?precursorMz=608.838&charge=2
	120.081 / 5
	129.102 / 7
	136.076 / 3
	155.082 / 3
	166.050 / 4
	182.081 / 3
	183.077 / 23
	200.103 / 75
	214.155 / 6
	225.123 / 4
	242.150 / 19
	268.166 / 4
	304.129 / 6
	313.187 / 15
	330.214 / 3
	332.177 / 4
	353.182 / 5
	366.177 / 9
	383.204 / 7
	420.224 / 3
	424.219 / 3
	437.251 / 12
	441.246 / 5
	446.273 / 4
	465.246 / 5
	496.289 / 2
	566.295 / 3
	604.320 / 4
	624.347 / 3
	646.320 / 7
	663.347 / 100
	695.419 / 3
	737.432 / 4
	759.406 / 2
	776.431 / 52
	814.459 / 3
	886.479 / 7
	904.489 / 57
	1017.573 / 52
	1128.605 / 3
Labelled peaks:
182.081: y1 +Y
437.251: y3 +RV
566.295: y4 +E
663.347: y5 +P
332.177: y5²⁺
776.431: y6 +L
904.489: y7 +Q
1017.573: y8 +I
200.103: b2 +AQ
313.187: b3 +I
441.246: b4 +Q
420.224: y3-NH3
646.320: y5-NH3
759.406: y6-NH3
886.479: y7-H2O
1128.605: y9-NH3
183.077: b2-NH3
424.219: b4-NH3
214.155: internal QI-CO
242.150: internal QI
383.204: internal PER
496.289: internal LPER
136.076: immonium Y
Plausible peptides:
#1 AQIQLPERVY | 99%
Modifications: none
Formula: C55H89N15O16
Share of listed intensity explained: 86%
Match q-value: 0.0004
Precursor neutral mass: 1215.661 Da
Peptide ends: one end was not made by the enzyme

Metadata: Material from Caenorhabditis elegans was analysed. Experimental condition: strain: syp-4::ha(ie29); gfp::cosa-1(meIs8); genotype: HA-tagged SYP-4, GFP-tagged COSA-1; material: meiotic nuclei from germline; time: young adult (48 hours after L1); medium: peptone-enriched nematode growth medium with E. coli OP50; treatment: bait: anti-HA antibody (SYP-4::HA); extract: anti-HA immunoprecipitation, in-gel digestion. Enzymatic digestion was performed using chymotrypsin.